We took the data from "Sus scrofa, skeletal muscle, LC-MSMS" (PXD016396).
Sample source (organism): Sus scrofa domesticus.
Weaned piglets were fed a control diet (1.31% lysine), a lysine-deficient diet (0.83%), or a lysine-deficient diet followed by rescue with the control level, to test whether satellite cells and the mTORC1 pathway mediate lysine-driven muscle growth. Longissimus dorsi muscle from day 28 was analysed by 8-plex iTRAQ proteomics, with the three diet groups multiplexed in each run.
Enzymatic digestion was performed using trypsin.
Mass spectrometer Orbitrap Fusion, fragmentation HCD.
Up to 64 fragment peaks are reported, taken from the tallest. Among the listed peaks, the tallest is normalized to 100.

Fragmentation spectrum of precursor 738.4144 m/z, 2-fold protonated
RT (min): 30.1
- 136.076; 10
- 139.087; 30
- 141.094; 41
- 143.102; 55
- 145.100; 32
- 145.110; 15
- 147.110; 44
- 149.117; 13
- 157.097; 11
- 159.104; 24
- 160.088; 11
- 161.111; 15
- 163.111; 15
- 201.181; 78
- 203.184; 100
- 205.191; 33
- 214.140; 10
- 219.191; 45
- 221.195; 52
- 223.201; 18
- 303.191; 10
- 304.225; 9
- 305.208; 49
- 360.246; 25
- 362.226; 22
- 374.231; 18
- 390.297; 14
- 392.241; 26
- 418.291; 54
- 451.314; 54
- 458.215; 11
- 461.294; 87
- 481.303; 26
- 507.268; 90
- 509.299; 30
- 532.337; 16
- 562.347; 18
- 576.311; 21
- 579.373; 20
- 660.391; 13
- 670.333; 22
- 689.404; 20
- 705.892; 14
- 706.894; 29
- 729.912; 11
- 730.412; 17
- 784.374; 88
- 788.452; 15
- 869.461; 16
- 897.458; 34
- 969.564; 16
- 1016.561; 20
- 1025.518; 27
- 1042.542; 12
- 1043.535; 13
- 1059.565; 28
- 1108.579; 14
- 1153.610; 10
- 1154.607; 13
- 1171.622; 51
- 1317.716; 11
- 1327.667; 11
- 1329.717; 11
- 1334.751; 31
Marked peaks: y1 at 451.31, y2 at 579.37, y5 at 969.56, b1 at 392.24, b2 at 507.27, b3 at 670.33, b4 at 784.37, b5 at 897.46, b6 at 1025.52, y2-17 at 562.35, a5 at 869.46, precursor-17^2+ at 729.91, immonium Y at 136.08, precursor-17^2+ isotope at 730.41
Top candidate: (itraq8)-SDYNIQK(itraq8), weak, 50%; (itraq8)-SDYNLQK(itraq8), weak, 50%
Observed mass: 1474.814 Da